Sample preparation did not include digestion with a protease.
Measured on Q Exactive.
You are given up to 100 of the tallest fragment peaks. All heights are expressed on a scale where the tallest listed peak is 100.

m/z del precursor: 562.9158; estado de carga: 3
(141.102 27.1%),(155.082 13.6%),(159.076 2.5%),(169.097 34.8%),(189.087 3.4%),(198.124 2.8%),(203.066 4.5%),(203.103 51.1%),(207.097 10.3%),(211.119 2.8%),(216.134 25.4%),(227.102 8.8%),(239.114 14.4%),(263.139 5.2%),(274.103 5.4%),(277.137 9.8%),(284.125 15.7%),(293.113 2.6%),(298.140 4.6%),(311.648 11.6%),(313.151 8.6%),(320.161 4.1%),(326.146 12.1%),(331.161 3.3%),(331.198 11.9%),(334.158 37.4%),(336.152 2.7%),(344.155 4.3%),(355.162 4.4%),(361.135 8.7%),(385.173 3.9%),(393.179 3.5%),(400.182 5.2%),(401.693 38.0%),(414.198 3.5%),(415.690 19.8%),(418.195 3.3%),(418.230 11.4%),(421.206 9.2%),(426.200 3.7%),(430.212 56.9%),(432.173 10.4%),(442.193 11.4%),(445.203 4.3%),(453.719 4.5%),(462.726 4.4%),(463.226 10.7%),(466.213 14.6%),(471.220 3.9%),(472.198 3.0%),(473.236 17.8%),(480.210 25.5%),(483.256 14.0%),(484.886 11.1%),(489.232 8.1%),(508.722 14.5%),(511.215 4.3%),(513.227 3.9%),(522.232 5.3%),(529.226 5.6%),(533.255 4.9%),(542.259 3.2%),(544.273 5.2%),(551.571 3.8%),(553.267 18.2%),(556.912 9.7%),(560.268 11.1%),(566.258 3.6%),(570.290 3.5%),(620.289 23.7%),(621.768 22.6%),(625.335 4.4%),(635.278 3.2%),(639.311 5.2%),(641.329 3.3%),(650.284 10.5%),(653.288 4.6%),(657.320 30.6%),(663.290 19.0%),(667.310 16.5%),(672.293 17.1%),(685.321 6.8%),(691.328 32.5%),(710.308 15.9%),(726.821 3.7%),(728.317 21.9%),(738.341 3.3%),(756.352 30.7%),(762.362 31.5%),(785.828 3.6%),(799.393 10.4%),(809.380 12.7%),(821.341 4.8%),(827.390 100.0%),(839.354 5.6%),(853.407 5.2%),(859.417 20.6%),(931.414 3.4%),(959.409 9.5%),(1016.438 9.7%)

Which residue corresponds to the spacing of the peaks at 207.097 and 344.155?
The gap is 137.058, which matches histidine (H), residue mass 137.059.

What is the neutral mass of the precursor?
(m/z − 1.00728) × 3 = 1685.726 Da.

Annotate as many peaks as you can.
y2 +TS = 207.097 | y3 +H = 344.155 | y4 +T = 445.203 | y6^2+ +PE = 336.152 | y7 +G = 728.317 | b4 = 553.267 | b4^2+ = 277.137 | b5 +N = 667.310 | b5^2+ = 334.158 | b6^2+ +Y = 415.690 | b7 +E = 959.409 | b7^2+ = 480.210 | b8 +G = 1016.438 | b8^2+ = 508.722 | b10^2+ +PE = 621.768 | b11^2+ +T = 672.293 | y2-H2O = 189.087 | y3-H2O = 326.146 | y6-H2O = 653.288 | y7-H2O = 710.308 | y8-H2O = 839.354 | y13-NH3^2+ = 785.828 | b5-NH3 = 650.284 | b11-H2O^2+ = 663.290 | a5 = 639.311 | a7 = 931.414 | parent-H2O^3+ = 556.912 | internal-EGP = 284.125 | internal-GPET = 385.173 | internal-PETHT = 566.258

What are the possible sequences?
VC[Carbamidomethyl]RHNYEGPETHTS 99%

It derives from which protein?
H-2 class II histocompatibility antigen, A beta chain (H2-Ab1, P14483, Mus musculus), residues 105 to 118 (shared; other genes: 6).